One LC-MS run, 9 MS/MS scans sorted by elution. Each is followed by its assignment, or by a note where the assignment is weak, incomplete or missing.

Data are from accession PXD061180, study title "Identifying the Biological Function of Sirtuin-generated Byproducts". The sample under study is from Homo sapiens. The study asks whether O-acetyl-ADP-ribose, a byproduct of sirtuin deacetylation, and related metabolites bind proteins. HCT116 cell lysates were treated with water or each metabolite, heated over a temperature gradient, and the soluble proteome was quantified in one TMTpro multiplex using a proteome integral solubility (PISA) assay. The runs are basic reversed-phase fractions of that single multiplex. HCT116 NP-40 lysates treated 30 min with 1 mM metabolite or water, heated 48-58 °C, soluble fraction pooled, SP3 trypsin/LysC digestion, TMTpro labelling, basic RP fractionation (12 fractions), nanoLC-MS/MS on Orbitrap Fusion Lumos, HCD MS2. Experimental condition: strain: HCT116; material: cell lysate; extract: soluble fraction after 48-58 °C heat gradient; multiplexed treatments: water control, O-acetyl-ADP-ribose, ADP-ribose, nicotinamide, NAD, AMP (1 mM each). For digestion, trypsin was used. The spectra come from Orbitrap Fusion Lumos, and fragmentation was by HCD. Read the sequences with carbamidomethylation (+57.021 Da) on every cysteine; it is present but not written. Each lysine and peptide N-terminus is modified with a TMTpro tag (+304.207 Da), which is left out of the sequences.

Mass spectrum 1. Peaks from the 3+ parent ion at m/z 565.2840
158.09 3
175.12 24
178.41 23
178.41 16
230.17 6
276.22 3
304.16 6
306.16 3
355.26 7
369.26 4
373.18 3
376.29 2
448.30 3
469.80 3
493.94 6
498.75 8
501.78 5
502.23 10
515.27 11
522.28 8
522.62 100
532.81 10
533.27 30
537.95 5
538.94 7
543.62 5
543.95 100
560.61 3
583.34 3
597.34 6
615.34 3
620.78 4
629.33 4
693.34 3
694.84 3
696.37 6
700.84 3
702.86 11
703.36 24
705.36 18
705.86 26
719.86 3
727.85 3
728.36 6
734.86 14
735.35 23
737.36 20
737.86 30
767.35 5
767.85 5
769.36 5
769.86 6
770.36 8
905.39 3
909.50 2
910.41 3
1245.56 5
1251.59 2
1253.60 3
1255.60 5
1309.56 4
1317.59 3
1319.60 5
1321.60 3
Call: KM(+15.99)EDEM(+15.99)DR
Certainty: 90%
Modified residues: oxidation on M2 and oxidation on M6
Share of listed intensity explained: 23%
Observed mass: 1692.830 Da
Peaks accounted for: y1 175.12 | b1^2 369.26 | b5^2 629.33 | b6^2 702.86 | y1-NH3 158.09 | y3-CH4SO 373.18 | y4-CH4SO 502.23 | p-CH4SO^3 543.95

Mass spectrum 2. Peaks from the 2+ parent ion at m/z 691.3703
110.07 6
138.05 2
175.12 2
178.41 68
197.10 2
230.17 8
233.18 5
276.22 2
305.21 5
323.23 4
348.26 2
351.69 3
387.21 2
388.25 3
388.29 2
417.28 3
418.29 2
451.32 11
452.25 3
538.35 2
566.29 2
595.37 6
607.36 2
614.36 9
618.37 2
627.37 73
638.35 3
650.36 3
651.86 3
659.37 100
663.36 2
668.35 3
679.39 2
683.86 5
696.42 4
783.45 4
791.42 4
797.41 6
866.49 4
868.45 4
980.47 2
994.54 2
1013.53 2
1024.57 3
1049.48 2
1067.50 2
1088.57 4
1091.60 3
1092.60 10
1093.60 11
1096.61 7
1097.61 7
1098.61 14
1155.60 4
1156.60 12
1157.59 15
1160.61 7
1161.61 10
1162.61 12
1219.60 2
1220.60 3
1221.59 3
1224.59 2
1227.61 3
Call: M(+15.99)M(+15.99)STGSK
Certainty: 90%
Modified residues: oxidation on M1 and oxidation on M2
Share of listed intensity explained: 28%
Observed mass: 1380.726 Da
Peaks accounted for: y1 451.32 | y2 538.35 | y3 595.37 | y4 696.42 | y5 783.45 | b1 452.25 | y4-NH3 679.39 | y6-CH4SO 866.49 | p-CH4SO^2 659.37 | whole tag 305.21

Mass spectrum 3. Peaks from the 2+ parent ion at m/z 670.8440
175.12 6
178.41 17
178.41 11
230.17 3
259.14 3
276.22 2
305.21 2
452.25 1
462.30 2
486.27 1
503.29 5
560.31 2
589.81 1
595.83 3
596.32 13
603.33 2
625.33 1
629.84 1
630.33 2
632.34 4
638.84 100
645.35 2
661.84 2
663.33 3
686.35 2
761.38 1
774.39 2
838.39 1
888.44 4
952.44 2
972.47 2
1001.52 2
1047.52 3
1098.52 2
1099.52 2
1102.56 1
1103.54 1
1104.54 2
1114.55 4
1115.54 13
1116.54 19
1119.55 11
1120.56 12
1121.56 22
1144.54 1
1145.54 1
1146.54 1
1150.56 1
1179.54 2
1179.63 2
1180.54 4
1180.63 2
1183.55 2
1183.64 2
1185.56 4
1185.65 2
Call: M(+15.99)QEENITR
Certainty: 90%
Modified residues: oxidation on M1
Share of listed intensity explained: 44%
Observed mass: 1339.673 Da
Peaks accounted for: y1 175.12 | y4 503.29 | y5 632.34 | y6 761.38 | b1 452.25 | b4 838.39 | b5 952.44 | y2-NH3 259.14 | y4-NH3 486.27 | b3-CH4SO 645.35 | b4-CH4SO 774.39 | b5-CH4SO 888.44 | b6-CH4SO 1001.52 | b6-H2O 1047.52 | b7-CH4SO 1102.56 | p-CH4SO^2 638.84 | p-H2O^2 661.84 | whole tag 305.21

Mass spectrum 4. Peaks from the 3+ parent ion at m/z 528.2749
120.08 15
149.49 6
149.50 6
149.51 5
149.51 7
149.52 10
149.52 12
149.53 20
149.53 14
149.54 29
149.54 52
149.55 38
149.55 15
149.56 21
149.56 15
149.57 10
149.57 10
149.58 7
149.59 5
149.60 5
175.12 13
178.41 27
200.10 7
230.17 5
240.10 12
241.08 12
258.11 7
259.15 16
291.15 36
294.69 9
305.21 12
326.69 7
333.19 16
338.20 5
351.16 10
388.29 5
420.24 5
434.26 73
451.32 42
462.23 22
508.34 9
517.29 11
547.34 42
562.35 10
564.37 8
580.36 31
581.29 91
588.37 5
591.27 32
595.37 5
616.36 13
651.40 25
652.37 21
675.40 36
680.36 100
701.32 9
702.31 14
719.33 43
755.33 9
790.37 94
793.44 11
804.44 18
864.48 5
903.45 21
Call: EM(+15.99)VLAQEESAR
Certainty: 99%
Modified residues: oxidation on M2
Share of listed intensity explained: 49%
Observed mass: 1581.803 Da
Peaks accounted for: y1 175.12 | y3 333.19 | y4 462.23 | y5 591.27 | y6 719.33 | y7 790.37 | y8 903.45 | b1 434.26 | b2 581.29 | b3 680.36 | b4 793.44 | b5 864.48 | y6-H2O 701.32 | y6-NH3 702.31 | y6-H2O^2 351.16 | b2-CH4SO 517.29 | b3-CH4SO 616.36 | a3 652.37 | int AQ 200.10 | int QE-H2O 240.10 | int QE 258.11 | whole tag 305.21

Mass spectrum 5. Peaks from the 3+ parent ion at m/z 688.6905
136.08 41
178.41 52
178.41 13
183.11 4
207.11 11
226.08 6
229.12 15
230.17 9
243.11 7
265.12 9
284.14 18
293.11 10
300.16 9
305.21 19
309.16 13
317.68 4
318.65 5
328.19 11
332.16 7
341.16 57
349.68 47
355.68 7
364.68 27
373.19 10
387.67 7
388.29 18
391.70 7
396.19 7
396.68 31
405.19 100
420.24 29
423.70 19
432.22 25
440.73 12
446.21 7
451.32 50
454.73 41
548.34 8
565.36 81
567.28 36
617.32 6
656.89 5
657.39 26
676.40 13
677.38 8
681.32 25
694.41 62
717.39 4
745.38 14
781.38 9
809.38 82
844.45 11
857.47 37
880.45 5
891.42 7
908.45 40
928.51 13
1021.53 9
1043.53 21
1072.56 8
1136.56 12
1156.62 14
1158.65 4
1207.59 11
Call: DM(+15.99)NQVLDAYENK
Certainty: 99%
Modified residues: oxidation on M2
Share of listed intensity explained: 55%
Observed mass: 2063.050 Da
Peaks accounted for: y1 451.32 | y2 565.36 | y3 694.41 | y4 857.47 | y5 928.51 | y6 1043.53 | y7 1156.62 | b1 420.24 | b2 567.28 | b3 681.32 | b4 809.38 | b5 908.45 | b6 1021.53 | b7 1136.56 | b8 1207.59 | y2-NH3 548.34 | y3-H2O 676.40 | y3-NH3 677.38 | b3-CH4SO 617.32 | b4-CH4SO 745.38 | b5-CH4SO 844.45 | b5-NH3 891.42 | b7-CH4SO 1072.56 | a4 781.38 | a5 880.45 | int LD 229.12 | int NQ 243.11 | int YE-CO 265.12 | int YE 293.11 | int LDA 300.16 | int VLD 328.19 | imm Y 136.08 | whole tag 305.21

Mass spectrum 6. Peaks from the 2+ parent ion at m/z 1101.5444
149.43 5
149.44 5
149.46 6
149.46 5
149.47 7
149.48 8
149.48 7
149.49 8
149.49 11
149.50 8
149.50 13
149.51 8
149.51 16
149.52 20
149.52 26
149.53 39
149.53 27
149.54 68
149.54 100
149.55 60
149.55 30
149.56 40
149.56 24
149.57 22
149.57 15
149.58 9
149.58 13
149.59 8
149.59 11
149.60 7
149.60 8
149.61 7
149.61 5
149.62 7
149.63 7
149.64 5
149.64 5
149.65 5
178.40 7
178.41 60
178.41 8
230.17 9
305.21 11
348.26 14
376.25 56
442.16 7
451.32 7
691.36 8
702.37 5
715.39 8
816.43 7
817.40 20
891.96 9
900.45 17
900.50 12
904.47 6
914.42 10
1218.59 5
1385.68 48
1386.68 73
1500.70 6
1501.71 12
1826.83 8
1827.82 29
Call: APGGDDPAGSAGETPGWLSR
Certainty: 90%
Modified residues: only the fixed ones
Share of listed intensity explained: 23%
Observed mass: 2201.074 Da
Peaks accounted for: y6 715.39 | y7 816.43 | y14 1385.68 | y15 1500.70 | y19 1826.83 | b1 376.25 | b5 702.37 | b6 817.40 | a1 348.26 | whole tag 305.21 | y14 isotope 1386.68

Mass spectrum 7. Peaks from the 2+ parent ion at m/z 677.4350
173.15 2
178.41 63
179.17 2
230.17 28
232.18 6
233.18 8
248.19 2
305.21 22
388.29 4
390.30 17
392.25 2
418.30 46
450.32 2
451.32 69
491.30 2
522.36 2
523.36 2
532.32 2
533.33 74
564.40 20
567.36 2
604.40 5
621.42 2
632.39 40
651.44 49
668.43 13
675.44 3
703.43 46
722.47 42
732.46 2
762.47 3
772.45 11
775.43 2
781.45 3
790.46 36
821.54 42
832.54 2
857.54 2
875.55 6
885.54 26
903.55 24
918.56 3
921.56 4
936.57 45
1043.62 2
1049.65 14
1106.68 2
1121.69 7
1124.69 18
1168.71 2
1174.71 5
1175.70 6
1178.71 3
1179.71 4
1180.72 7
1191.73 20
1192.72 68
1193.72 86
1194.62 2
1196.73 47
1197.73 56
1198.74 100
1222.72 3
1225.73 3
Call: IDVASIK
Certainty: 99%
Modified residues: only the fixed ones
Share of listed intensity explained: 52%
Observed mass: 1352.855 Da
Peaks accounted for: y1 451.32 | y2 564.40 | y3 651.44 | y4 722.47 | y5 821.54 | y6 936.57 | b1 418.30 | b2 533.33 | b3 632.39 | b4 703.43 | b5 790.46 | b6 903.55 | y6-H2O 918.56 | b5-H2O 772.45 | b6-H2O 885.54 | a1 390.30 | a3 604.40 | a4 675.44 | a5 762.47 | a6 875.55 | p-H2O^2 668.43 | whole tag 305.21

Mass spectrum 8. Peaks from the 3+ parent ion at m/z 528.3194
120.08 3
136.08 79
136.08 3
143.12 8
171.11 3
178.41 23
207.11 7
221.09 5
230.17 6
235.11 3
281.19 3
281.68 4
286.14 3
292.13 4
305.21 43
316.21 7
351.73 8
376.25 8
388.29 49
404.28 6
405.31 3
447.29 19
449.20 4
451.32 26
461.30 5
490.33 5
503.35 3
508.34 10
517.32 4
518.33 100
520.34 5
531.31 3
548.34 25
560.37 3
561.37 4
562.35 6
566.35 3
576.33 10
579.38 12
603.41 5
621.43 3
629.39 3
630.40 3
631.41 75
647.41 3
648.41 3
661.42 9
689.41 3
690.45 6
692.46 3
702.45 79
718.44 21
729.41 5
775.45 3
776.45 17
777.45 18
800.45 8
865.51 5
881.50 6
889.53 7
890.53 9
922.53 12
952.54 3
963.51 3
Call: NIVSWVEK
Certainty: 75%
Other candidates: NVISWVEK [5%]
Observed mass: 1581.936 Da
Peaks accounted for for the first candidate: y1 451.32 | y4 865.51 | y5 952.54 | b3 631.41 | b4 718.44 | y2-H2O 562.35 | y2-H2O^2 281.68 | y3-H2O 661.42 | a3 603.41 | a4 690.45 | whole tag 305.21

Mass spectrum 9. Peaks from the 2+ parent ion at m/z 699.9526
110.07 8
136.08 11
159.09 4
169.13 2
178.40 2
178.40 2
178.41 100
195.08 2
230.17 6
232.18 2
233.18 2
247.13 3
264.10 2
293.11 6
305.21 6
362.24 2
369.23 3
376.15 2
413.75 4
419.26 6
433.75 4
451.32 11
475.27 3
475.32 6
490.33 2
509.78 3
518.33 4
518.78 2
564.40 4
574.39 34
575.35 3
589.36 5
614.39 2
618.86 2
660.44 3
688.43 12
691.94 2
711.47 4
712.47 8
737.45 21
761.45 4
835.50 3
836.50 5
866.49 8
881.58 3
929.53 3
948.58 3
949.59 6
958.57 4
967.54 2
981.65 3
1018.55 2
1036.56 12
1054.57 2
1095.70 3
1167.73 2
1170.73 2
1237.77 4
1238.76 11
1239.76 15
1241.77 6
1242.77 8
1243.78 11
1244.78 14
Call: NVGIFLK
Certainty: 90%
Modified residues: only the fixed ones
Share of listed intensity explained: 14%
Observed mass: 1397.891 Da
Peaks accounted for: y1 451.32 | y2 564.40 | y3 711.47 | y5 881.58 | b1 419.26 | b2 518.33 | b3 575.35 | b4 688.43 | b5 835.50 | b6 948.58 | a2 490.33 | a4 660.44 | whole tag 305.21